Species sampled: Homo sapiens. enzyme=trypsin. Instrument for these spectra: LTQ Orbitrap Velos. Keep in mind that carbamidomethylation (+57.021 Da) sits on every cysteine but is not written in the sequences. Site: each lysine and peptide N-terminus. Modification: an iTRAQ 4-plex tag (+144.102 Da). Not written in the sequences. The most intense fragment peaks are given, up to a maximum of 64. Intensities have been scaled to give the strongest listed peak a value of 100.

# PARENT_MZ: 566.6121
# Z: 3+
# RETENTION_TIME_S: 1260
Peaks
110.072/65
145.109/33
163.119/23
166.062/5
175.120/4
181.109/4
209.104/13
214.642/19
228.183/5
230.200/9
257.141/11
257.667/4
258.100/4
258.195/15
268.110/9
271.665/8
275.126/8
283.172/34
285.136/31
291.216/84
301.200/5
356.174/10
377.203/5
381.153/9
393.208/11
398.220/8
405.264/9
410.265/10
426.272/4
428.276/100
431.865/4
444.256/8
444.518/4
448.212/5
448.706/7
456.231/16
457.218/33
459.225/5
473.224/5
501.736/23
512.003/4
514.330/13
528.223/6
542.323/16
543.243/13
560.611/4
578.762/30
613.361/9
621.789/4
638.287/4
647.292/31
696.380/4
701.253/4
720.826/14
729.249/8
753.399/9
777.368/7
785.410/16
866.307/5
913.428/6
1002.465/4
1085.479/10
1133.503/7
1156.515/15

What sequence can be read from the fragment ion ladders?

Since the precursor at m/z 566.6121 has charge 3+, its neutral mass is 1696.814 Da.

y ladder from the C-terminus, baseline water + proton = 19.018:
y1 291.216: +272.198 = K(+144.10)
y2 428.276: +137.060 = H
y4 696.380: +268.104 = a gap that fits H + M (order open)
y5 753.399: +57.019 = G
y6 913.428: +160.029 = C(+57.02)
y8 1085.479: +172.051 = a gap that fits D + G (order open)
y9 1156.515: +71.036 = A
Beyond the last y ion, up to the whole peptide (MH+): 541.31 = a gap that this step does not resolve

b series from the N-terminal end, starting value H+ (1.007):
b1 258.195: +257.188 = L/I with the terminal +144.10
b2 405.264: +147.069 = F
b3 542.323: +137.059 = H
b4 613.361: +71.038 = A
b6 785.410: +172.049 = a gap that fits D + G (order open)
b8 1002.465: +217.055 = a gap that fits C(+57.02) + G (order open)
b9 1133.503: +131.038 = M
Gap from the last b ion to MH+ - H2O: 546.31 = a gap that this step does not resolve

From b 1133.503, y 428.276 and the neutral mass: 137.05 = H

The steps fix LFHA<172.049>CGMHHK, where a mass stands for residues that they leave open. Leu and Ile weigh the same, so both are written L.

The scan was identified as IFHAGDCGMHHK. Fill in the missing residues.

Gap 172.049 -> GD (172.048)
The whole peptide comes to 1696.817 Da, against 1696.814 measured.

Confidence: very strong, 99%
Ions assigned: {"428.276": "y2", "291.216": "y1", "110.072": "imm. H", "283.172": "y3²⁺", "145.109": "intact tag", "457.218": "y6²⁺", "647.292": "y10²⁺", "285.136": "int. FH", "578.762": "y9²⁺", "501.736": "b8²⁺", "214.642": "y2²⁺", "785.410": "b6", "542.323": "b3", "258.195": "b1", "1156.515": "y9", "720.826": "y11²⁺", "543.243": "y8²⁺", "209.104": "int. HA", "514.330": "a3", "393.208": "b6²⁺", "257.141": "int. FH-CO", "410.265": "y2-H2O", "356.174": "int. FHA", "1085.479": "y8", "381.153": "int. HAGD", "230.200": "a1", "753.399": "y5", "613.361": "b4", "405.264": "b2", "271.665": "b3²⁺", "275.126": "int. HH", "448.706": "y6-NH3²⁺", "1133.503": "b9", "913.428": "y6", "473.224": "b7²⁺", "377.203": "y5²⁺", "1002.465": "b8", "181.109": "int. HA-CO", "638.287": "y10-H2O²⁺", "696.380": "y4", "431.865": "y10³⁺", "560.611": "p-H2O³⁺"}